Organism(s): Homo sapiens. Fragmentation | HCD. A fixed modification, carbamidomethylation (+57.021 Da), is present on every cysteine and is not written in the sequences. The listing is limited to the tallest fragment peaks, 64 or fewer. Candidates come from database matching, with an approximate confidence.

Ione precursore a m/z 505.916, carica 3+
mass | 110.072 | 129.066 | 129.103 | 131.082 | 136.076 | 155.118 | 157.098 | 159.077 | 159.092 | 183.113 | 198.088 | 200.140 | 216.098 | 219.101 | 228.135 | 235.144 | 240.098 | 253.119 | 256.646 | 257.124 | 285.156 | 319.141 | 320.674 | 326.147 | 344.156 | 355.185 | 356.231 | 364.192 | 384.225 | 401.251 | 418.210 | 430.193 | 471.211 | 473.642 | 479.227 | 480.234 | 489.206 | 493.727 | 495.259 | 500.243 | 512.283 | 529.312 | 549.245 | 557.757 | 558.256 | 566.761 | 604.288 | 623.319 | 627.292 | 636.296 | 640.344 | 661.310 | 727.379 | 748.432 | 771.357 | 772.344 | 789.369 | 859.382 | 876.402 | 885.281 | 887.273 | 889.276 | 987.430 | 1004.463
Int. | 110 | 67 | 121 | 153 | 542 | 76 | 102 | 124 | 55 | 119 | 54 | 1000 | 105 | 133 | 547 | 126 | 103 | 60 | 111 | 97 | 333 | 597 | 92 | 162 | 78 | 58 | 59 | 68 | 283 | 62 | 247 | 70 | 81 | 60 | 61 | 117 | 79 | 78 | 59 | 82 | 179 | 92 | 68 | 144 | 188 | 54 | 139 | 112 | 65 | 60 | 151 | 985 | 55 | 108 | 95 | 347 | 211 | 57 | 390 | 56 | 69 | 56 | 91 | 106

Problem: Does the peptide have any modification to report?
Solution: No, none.

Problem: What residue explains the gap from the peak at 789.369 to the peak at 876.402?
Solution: It works out to 87.033, which fits serine (S) (residue mass 87.032).

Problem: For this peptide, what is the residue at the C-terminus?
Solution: It is tyrosine (Y).

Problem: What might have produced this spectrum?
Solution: NLGVQQSQGWVHY (near certain)

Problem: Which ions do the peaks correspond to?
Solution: 110.072 -> immonium H | 129.103 -> internal GV-CO | 136.076 -> immonium Y | 157.098 -> internal GV | 159.092 -> immonium W | 198.088 -> internal QS-H2O | 200.140 -> a2 | 216.098 -> internal QS | 228.135 -> b2 | 257.124 -> internal QQ | 285.156 -> b3 | 319.141 -> y2 | 326.147 -> internal QQS-H2O | 344.156 -> internal QQS | 356.231 -> a4 | 384.225 -> b4 | 418.210 -> y3 | 430.193 -> y7-NH3^2 | 480.234 -> internal GWVH | 493.727 -> y8-H2O^2 | 495.259 -> b5-NH3 | 500.243 -> p-NH3^3 | 512.283 -> b5 | 557.757 -> y9-H2O^2 | 558.256 -> y9-NH3^2 | 566.761 -> y9^2 | 604.288 -> y4 | 623.319 -> b6-NH3 | 636.296 -> y11-NH3^2 | 640.344 -> b6 | 661.310 -> y5 | 727.379 -> b7 | 772.344 -> y6-NH3 | 789.369 -> y6 | 859.382 -> y7-NH3 | 876.402 -> y7 | 987.430 -> y8-NH3 | 1004.463 -> y8

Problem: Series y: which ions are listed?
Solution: y2, y3, y4, y5, y6, y7, y8 and y9.

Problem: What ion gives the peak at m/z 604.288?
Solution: That peak, m/z 604.288, is y4: the last 4 residues (WVHY), charge 1+.

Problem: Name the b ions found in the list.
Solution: b2, b3, b4, b5, b6 and b7.

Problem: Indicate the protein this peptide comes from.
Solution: Cyclin-dependent kinases regulatory subunit 1 (CKS1B, P61024), residues 45 to 57.